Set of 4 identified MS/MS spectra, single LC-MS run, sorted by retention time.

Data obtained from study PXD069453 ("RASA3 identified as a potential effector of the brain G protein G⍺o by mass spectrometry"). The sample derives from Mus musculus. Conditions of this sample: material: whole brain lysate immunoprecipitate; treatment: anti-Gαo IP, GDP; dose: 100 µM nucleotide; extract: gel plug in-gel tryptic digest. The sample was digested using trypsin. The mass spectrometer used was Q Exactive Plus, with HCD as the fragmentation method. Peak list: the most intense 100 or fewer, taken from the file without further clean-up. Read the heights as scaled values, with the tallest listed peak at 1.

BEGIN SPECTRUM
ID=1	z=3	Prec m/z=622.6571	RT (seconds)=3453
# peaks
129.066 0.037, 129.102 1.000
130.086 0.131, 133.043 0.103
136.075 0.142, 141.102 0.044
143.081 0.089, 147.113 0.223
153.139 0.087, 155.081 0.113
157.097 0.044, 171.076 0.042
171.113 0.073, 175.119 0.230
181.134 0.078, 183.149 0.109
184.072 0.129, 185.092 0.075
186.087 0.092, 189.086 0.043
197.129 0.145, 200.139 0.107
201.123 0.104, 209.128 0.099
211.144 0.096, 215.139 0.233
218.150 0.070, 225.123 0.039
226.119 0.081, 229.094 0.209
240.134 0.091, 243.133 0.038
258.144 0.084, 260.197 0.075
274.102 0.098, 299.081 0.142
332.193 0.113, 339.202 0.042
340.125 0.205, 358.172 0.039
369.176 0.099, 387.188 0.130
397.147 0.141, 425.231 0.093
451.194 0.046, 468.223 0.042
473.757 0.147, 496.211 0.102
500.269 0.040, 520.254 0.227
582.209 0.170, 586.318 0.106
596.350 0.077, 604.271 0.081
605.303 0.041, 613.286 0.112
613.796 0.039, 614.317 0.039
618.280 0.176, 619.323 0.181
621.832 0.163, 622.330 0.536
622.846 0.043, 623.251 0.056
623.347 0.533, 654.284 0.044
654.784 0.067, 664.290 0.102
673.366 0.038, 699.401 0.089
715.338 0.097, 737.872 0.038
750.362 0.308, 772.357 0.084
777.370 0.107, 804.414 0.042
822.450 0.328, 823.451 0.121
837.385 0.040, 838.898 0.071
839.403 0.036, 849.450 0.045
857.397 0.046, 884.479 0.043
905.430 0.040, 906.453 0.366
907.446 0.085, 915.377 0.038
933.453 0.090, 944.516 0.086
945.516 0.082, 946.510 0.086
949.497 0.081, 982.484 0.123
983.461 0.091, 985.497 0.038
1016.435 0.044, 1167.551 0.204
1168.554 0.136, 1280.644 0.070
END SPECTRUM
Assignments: 147.113 = y_1 | 218.150 = y_2 | 596.350 = y_5 | 822.450 = y_7 | 982.484 = y_8 | 1167.551 = y_10 | 1280.644 = y_11 | 200.139 = b_2 | 586.318 = b_6 | 699.401 = b_7 | 884.479 = b_9 | 129.102 = y_1-H2O | 130.086 = y_1-NH3 | 201.123 = y_2-NH3 | 240.134 = b_3-NH3 | 133.043 = C(cam) immonium | 823.451 = y_7 isotope | 1168.554 = y_10 isotope
Candidate: AKGDTLIGQC(+57.02)PEHLQAK 99%
Chemical formula: C79H132N24O26S
Calculated monoisotopic mass: 1864.9465 Da
Error: +1.6 ppm
Matched intensity: 26%

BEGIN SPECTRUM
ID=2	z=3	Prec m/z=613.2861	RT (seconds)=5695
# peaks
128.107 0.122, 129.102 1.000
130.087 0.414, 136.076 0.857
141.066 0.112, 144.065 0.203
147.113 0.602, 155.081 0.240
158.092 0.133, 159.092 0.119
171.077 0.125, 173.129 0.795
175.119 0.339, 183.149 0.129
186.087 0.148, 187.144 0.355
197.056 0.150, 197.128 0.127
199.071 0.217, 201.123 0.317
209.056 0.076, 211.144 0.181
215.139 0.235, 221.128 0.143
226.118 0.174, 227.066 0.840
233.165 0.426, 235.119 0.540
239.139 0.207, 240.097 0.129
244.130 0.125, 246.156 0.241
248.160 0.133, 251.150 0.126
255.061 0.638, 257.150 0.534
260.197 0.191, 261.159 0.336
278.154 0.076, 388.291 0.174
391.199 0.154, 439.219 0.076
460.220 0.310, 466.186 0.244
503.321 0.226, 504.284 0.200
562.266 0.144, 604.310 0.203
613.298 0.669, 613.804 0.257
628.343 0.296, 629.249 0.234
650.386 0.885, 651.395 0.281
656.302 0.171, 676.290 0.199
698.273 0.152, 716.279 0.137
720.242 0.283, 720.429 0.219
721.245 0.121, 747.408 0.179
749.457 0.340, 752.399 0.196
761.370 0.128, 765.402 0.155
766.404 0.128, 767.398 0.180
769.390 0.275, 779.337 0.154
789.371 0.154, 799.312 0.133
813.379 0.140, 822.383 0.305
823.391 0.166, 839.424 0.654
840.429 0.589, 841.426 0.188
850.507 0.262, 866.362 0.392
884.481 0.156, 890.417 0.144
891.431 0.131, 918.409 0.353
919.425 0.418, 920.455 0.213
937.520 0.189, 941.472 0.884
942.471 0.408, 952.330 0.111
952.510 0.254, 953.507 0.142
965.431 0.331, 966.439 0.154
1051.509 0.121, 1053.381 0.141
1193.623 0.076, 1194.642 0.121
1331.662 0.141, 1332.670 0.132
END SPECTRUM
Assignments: 175.119 = y_1 | 244.130 = b_2 | 919.425 = b_7 | 460.220 = b_7++ | 158.092 = y_1-NH3 | 226.118 = b_2-H2O | 171.077 = b_3-H2O++ | 136.076 = Y immonium
Candidate: KDDFYHLSQEDRER 90%
Chemical formula: C78H116N24O28
Calculated monoisotopic mass: 1836.8391 Da
Error: -1.4 ppm
Matched intensity: 9%

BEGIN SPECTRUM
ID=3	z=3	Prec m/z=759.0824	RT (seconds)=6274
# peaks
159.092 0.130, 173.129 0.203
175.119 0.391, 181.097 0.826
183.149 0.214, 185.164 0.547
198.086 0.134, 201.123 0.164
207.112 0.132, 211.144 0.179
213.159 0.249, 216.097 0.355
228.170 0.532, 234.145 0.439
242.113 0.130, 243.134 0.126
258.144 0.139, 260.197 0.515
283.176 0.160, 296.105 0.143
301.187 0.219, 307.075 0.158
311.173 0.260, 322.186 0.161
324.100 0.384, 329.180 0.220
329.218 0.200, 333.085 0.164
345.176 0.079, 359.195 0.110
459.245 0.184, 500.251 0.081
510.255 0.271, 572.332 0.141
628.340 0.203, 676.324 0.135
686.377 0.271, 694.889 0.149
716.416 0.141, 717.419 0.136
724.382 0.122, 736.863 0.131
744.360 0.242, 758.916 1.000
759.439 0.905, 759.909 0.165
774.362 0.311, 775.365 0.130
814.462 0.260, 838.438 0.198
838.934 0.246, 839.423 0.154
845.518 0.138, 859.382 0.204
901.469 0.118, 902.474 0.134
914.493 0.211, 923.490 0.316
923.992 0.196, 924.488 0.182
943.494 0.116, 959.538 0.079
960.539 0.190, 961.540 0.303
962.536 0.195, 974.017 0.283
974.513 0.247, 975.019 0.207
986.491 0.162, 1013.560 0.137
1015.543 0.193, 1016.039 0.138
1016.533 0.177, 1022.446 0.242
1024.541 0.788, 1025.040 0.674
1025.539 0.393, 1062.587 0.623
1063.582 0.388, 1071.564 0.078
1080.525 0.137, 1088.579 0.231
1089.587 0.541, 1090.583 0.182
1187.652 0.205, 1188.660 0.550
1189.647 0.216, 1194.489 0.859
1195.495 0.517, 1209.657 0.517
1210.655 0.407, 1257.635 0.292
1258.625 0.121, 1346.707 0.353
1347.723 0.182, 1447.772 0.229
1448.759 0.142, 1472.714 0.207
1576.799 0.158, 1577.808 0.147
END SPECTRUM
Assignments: 175.119 = y_1 | 322.186 = y_2 | 459.245 = y_3 | 572.332 = y_4 | 686.377 = y_5 | 814.462 = y_6 | 961.540 = y_7 | 1062.587 = y_8 | 1209.657 = y_9 | 1346.707 = y_10 | 1447.772 = y_11 | 724.382 = y_11++ | 1576.799 = y_12 | 838.438 = y_13++ | 923.490 = y_15++ | 974.017 = y_16++ | 1024.541 = y_17++ | 1088.579 = y_18++ | 228.170 = b_2 | 329.218 = b_3 | 914.493 = y_15-H2O++ | 1015.543 = y_17-H2O++ | 211.144 = b_2-NH3 | 838.934 = y_13++ isotope | 923.992 = y_15++ isotope | 924.488 = y_15++ 2nd isotope | 962.536 = y_7 isotope | 974.513 = y_16++ isotope | 975.019 = y_16++ 2nd isotope | 1016.039 = y_17-H2O++ isotope | 1016.533 = y_17-H2O++ 2nd isotope | 1025.040 = y_17++ isotope | 1025.539 = y_17++ 2nd isotope | 1063.582 = y_8 isotope | 1210.655 = y_9 isotope | 1577.808 = y_12 isotope
Candidate: VKTTGIVETHFTFKNLHFR 99%
Chemical formula: C106H163N29O27
Calculated monoisotopic mass: 2274.2273 Da
Error: -0.9 ppm
Matched intensity: 39%

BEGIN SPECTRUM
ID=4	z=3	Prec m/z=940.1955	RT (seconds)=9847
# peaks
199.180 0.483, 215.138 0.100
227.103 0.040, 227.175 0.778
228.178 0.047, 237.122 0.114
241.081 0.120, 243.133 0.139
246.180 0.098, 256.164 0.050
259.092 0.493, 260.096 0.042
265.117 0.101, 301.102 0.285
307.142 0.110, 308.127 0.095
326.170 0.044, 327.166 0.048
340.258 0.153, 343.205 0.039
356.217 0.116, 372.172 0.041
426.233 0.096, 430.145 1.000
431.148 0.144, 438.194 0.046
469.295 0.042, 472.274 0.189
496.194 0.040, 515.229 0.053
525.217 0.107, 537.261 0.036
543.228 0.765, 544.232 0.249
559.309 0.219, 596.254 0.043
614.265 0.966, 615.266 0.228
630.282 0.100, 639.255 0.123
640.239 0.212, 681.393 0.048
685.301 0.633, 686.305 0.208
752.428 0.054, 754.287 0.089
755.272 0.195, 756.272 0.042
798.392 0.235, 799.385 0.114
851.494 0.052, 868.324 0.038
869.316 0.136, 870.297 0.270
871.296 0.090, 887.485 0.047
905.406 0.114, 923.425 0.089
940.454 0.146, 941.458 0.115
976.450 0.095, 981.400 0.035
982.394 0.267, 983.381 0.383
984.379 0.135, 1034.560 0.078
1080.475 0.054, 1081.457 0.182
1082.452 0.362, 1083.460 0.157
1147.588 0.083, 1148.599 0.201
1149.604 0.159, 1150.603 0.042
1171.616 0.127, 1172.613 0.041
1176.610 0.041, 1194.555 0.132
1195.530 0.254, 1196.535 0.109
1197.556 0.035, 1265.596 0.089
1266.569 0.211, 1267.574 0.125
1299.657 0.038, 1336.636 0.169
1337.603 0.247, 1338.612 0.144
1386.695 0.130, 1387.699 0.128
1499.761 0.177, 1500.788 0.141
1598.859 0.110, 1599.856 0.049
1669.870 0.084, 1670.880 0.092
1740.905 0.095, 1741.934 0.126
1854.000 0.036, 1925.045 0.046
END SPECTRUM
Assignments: 246.180 = y_2 | 472.274 = y_4 | 559.309 = y_5 | 887.485 = y_8 | 1034.560 = y_9 | 1171.616 = y_10 | 1299.657 = y_11 | 1386.695 = y_12 | 1499.761 = y_13 | 1598.859 = y_14 | 1669.870 = y_15 | 1740.905 = y_16 | 1854.000 = y_17 | 1925.045 = y_18 | 227.175 = b_2 | 340.258 = b_3 | 469.295 = b_4 | 199.180 = a_2 | 256.164 = ALA internal | 326.170 = PEV internal | 327.166 = PTAG internal | 356.217 = LIE internal | 426.233 = PTAGV internal | 228.178 = b_2 isotope | 1172.613 = y_10 isotope | 1387.699 = y_12 isotope | 1599.856 = y_14 isotope | 1670.880 = y_15 isotope
Candidate: LLIEPTAGVALAAVLSQHFQTVSPEVK 99%
Chemical formula: C129H212N32O38
Calculated monoisotopic mass: 2817.5640 Da
Error: +0.2 ppm
Matched intensity: 23%